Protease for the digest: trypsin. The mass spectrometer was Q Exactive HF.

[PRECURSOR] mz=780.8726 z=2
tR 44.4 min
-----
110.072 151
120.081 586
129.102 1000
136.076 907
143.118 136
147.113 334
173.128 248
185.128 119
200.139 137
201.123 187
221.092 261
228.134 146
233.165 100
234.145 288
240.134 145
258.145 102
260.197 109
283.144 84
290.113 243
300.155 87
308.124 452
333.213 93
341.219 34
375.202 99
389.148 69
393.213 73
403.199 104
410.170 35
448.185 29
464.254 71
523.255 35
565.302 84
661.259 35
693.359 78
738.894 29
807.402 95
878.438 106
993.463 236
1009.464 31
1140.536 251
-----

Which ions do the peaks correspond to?
y1 (147.11), y2 (234.15), y3 (333.21), y4 (464.25), y5 (565.30), y6 (693.36), y7 (807.40), y8 (878.44), y9 (993.46), y10 (1140.54), b2 (221.09), b3 (308.12), y1-H2O (129.10), b3-H2O (290.11), b4-H2O (403.20), int. SL-CO (173.13), int. SL (201.12), int. GSL-H2O (240.13), int. GSL (258.15), int. FDAN (448.19), F immonium (120.08), Y immonium (136.08)

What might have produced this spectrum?
YGSLFDANQTMVSK
Assignment confidence: 99%
Alternative assignments: none in contention

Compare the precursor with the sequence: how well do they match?
Theory gives m/z 780.8718; the error is then +1.1 ppm.

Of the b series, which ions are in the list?
b2 and b3.

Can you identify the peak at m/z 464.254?
Ion: y4. m/z: 464.254. Corresponds to the last 4 residues (MVSK), charge 1+.

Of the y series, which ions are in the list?
y1, y2, y3, y4, y5, y6, y7, y8, y9 and y10.